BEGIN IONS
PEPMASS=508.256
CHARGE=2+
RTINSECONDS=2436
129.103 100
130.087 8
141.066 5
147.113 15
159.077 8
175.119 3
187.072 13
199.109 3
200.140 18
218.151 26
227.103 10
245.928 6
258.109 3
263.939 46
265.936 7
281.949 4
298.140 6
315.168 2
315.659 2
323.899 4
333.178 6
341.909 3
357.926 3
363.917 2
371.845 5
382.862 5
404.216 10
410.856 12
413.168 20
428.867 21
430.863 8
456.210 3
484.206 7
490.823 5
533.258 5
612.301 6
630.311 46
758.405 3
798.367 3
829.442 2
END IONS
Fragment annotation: y(1)-H2O+ 129.103 | y(1)-NH3+ 130.087 | y(1)+ 147.113 | a(2)+ 159.077 | b(2)+ 187.072 | y(2)-H2O+ 200.140 | y(2)+ 218.151 | b(3)+ 258.109 | b(6)-NH3++ 298.140 | y(3)-H2O+ 315.168 | y(6)++ 315.659 | y(3)+ 333.178 | y(4)+ 404.216 | int(PEAD) 413.168 | int(PEADA) 484.206 | y(5)+ 533.258 | b(6)+ 612.301 | y(6)+ 630.311 | y(7)+ 758.405 | b(8)+ 798.367 | y(8)+ 829.442
Putative IDs:
1) ADAKPEADAK (prob. 0.99)
Calculated monoisotopic mass: 1014.4982 Da
Backbone bonds with an ion: 8 of 9
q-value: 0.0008
Observed mass: 1014.497 Da

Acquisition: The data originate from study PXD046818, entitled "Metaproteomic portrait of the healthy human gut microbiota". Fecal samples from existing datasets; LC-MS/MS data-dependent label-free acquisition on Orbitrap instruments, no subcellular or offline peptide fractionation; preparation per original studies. Sample conditions: organism: human gut metagenome; material: feces; clinical group: healthy. The protease used was trypsin. Spectra from orbitrap, fragmentation method HCD.